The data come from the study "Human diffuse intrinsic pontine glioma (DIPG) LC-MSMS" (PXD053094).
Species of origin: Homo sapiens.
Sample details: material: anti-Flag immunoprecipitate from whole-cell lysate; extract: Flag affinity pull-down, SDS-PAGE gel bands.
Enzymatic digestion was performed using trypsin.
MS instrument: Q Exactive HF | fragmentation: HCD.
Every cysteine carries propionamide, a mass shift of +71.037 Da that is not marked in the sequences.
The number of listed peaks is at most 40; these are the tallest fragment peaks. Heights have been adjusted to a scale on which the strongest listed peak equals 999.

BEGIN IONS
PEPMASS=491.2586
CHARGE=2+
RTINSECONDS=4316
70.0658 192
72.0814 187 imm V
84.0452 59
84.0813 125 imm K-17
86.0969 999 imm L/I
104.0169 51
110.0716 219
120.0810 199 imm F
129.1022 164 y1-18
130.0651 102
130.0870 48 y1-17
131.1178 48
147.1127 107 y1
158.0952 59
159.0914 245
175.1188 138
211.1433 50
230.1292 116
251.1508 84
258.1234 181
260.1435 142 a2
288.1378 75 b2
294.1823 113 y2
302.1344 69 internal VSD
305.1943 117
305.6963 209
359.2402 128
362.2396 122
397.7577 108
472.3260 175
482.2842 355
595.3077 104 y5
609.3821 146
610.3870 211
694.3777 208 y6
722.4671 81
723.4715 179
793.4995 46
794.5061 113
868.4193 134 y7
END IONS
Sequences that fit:
1. LCVSDVFK [firm]
Mods: only the fixed ones
Theoretical neutral mass: 980.5001 Da
Intensity explained: 43%
Bonds covered: 5 of 7
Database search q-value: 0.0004
Source protein: HBS1-like protein (HBS1L, Q9Y450)
Residues: 490-497